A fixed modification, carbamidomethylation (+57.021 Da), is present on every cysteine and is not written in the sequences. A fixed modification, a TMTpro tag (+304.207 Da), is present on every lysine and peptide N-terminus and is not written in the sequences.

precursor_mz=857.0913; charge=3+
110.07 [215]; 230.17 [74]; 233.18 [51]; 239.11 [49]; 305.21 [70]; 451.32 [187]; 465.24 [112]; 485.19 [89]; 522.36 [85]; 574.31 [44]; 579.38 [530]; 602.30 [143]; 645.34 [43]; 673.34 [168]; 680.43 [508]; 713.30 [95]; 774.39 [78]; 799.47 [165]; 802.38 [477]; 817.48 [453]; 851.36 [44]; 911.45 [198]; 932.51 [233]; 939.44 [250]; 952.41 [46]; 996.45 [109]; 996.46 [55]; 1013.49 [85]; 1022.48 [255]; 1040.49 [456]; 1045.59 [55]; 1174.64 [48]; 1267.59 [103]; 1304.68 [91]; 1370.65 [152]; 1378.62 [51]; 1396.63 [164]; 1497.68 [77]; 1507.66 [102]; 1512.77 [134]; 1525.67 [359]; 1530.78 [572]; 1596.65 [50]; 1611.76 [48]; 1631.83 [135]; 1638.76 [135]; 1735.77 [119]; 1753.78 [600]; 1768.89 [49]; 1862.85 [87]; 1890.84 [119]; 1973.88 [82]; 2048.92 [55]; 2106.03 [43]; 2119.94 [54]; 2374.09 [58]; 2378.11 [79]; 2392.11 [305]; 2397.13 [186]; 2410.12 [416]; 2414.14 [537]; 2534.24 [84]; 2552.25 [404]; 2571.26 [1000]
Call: CHAEHTPEEEIDHTGAK
Reliability: very high
Molecular formula: C96[13C]14H171N27[15N]4O37S
Calculated mass: 2568.2524 Da
Precursor mass error: -0.1 ppm
Bonds covered: 14 of 16
Organism: Rattus norvegicus
Fragment assignments:
110.07: H immonium
305.21: whole tag
451.32: y1
465.24: b1
485.19: internal-PEEE
522.36: y2
574.31: a2
579.38: y3
602.30: b2
645.34: a3
673.34: b3
680.43: y4
713.30: internal-PEEEID
774.39: a4
799.47: y5-H2O
802.38: b4
817.48: y5
911.45: a5
932.51: y6
939.44: b5
1022.48: b6-H2O
1040.49: b6
1045.59: y7
1174.64: y8

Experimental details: Origin (species): Rattus norvegicus. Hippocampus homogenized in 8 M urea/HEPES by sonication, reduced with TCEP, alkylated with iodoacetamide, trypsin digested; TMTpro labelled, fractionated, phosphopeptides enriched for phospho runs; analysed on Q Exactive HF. Cleavage enzyme: trypsin. Spectra from Q Exactive HF.